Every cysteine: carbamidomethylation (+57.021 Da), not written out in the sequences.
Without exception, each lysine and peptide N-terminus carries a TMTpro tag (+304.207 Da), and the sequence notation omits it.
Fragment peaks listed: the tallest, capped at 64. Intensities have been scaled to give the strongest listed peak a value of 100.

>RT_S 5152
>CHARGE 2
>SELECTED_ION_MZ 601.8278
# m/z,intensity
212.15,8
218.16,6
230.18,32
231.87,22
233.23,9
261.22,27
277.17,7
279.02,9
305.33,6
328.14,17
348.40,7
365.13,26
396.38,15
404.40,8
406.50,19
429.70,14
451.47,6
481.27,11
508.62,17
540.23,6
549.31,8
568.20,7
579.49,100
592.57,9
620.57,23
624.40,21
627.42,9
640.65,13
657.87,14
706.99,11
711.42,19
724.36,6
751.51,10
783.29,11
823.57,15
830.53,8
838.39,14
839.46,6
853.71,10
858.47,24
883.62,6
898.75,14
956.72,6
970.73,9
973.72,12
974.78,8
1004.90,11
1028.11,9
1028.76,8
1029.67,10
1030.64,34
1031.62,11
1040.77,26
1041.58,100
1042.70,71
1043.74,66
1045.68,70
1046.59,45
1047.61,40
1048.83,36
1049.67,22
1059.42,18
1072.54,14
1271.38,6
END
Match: GFDSFLGR (very likely)
Mods: only the fixed ones
Formula: C49[13C]7H84N12[15N]2O15
Precursor error: -0.5 ppm
Bonds covered: 4 of 7
Organism: Homo sapiens
Order not shown by the fragments: G1-D3, L6-G7
Fragment matches: y5 579.49; b3 +GFD 624.40; b4 +S 711.42; b5 +F 858.47; b7 +LG 1028.76; a2 481.27; a5 830.53

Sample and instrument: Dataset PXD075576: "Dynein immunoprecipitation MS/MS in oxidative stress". Source species: Homo sapiens. Dynein immunoprecipitation; on-bead reduction, alkylation, trypsin digestion; TMTpro 18plex labelling, pooled, high-pH reverse-phase fractionation; nanoLC C18 on Orbitrap Eclipse with FAIMS (three compensation voltages), real-time search SPS-MS3 reporter quantification. Protein cleavage by trypsin. The peptide ions were fragmented by HCD; the mass spectrometer was Orbitrap Eclipse. Expect fragment mass errors of up to 0.5 m/z.